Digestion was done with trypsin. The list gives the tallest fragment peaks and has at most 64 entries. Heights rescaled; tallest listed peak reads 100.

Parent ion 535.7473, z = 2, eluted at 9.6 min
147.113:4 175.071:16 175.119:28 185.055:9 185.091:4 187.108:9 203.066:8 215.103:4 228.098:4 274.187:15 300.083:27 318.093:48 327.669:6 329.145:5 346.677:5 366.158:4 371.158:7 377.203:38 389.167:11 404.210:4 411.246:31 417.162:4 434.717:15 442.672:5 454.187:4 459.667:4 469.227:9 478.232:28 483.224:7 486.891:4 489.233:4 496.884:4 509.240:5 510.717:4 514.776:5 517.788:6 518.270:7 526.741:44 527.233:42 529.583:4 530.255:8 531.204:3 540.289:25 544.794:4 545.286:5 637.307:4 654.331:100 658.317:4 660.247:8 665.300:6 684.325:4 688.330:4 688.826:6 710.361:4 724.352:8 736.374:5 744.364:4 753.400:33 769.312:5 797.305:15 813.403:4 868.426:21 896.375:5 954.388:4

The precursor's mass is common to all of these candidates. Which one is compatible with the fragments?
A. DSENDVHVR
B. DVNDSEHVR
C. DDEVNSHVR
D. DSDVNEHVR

D fits best.

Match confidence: firm
Labelled peaks: 175.071 [a2], 175.119 [y1], 185.055 [b2-H2O], 187.108 [internal DV-CO], 203.066 [b2], 215.103 [internal DV], 274.187 [y2], 300.083 [b3-H2O], 318.093 [b3], 327.669 [y5²⁺], 329.145 [internal DVN], 377.203 [y6²⁺], 389.167 [a4], 411.246 [y3], 417.162 [b4], 434.717 [y7²⁺], 469.227 [y8-H2O²⁺], 478.232 [y8²⁺], 526.741 [prec-H2O²⁺], 527.233 [prec-NH3²⁺], 531.204 [b5], 540.289 [y4], 637.307 [y5-NH3], 654.331 [y5], 660.247 [b6], 736.374 [y6-NH3], 753.400 [y6], 769.312 [a7], 797.305 [b7], 868.426 [y7], 896.375 [b8]